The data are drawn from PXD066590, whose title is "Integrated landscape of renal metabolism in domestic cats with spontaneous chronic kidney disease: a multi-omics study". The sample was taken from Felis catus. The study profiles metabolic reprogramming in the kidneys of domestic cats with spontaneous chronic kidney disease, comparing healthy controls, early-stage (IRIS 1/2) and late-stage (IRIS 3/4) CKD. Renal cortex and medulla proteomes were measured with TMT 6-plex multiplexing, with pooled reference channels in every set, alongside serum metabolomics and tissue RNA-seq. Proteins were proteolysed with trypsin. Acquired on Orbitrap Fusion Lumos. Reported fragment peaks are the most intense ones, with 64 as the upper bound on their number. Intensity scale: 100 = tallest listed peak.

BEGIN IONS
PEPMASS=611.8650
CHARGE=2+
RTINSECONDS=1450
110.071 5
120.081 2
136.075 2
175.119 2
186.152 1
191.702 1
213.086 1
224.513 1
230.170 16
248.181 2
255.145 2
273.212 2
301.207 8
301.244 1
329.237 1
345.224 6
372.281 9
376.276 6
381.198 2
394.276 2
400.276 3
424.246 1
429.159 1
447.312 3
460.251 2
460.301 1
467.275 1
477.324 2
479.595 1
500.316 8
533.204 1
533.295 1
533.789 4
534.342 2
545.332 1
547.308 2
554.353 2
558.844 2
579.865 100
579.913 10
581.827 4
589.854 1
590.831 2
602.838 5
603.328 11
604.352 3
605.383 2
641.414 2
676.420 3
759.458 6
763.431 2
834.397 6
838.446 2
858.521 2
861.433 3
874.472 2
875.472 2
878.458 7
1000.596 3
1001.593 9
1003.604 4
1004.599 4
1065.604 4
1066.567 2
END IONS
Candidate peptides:
1) (+229.16)-AVM(+15.99)AAGTK(+229.16)	90%
Modifications: a TMT 6/10/11-plex tag on the N-terminus, oxidation on M3 and a TMT 6/10/11-plex tag on K8
Chemical formula: C47[13C]8H97N11[15N]2O15S
Monoisotopic mass: 1221.7157 Da
Precursor mass error: -0.2 ppm
Bonds covered: 7 of 7
From protein: Sarcosine dehydrogenase (SARDH, A0ABI7VTS0)
Location: 820-827
What each peak is:
230.170,intact tag
273.212,a(1)+
301.207,b(1)+
372.281,a(2)+
376.276,y(1)+
400.276,b(2)+
460.301,y(2)-NH3+
477.324,y(2)+
534.342,y(3)+
547.308,b(3)+
554.353,b(4)-CH4SO+
579.865,prec-CH4SO++
605.383,y(4)+
676.420,y(5)+
759.458,y(6)-CH4SO+
858.521,y(7)-CH4SO+